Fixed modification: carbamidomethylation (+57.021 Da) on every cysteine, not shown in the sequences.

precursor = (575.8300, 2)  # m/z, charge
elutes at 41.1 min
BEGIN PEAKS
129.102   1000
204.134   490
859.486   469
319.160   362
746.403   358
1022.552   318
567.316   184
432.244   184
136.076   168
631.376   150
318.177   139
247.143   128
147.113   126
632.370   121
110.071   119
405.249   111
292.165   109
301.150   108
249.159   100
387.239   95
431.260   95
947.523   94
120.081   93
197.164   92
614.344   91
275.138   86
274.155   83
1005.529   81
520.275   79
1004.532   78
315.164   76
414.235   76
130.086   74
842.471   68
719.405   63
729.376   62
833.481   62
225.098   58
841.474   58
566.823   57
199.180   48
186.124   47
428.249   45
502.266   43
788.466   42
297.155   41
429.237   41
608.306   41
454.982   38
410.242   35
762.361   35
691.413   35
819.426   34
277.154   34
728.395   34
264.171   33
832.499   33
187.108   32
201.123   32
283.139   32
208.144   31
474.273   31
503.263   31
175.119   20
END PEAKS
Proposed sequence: KYLNSILN[Deamidated]GK
Reliability: likely
Other contenders: KYLN[Deamidated]SILNGK (unlikely)
Observed mass: 1149.645 Da
Assigned peaks (top candidate): {"147.113": "y1", "204.134": "y2", "319.160": "y3", "432.244": "y4", "746.403": "y7", "859.486": "y8", "1022.552": "y9", "292.165": "b2", "405.249": "b3", "719.405": "b6", "832.499": "b7", "947.523": "b8", "1004.532": "b9", "129.102": "y1-18", "130.086": "y1-17", "186.124": "y2-18", "187.108": "y2-17", "301.150": "y3-18", "414.235": "y4-18", "614.344": "y6-18", "728.395": "y7-18", "729.376": "y7-17", "841.474": "y8-18", "1005.529": "y9-17", "503.263": "y9-17^2", "274.155": "b2-18", "275.138": "b2-17", "387.239": "b3-18", "502.266": "b4-17", "264.171": "a2", "691.413": "a6", "566.823": "p-18^2", "567.316": "p-17^2", "201.123": "int SI", "249.159": "int YL-28", "277.154": "int YL", "297.155": "int LNS-18", "315.164": "int LNS", "428.249": "int LNSI", "429.237": "int SILN[Deamidated]", "136.076": "imm. Y"}

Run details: Organism(s): Homo sapiens. Proteins were proteolysed with trypsin. Peptide fragmentation: HCD.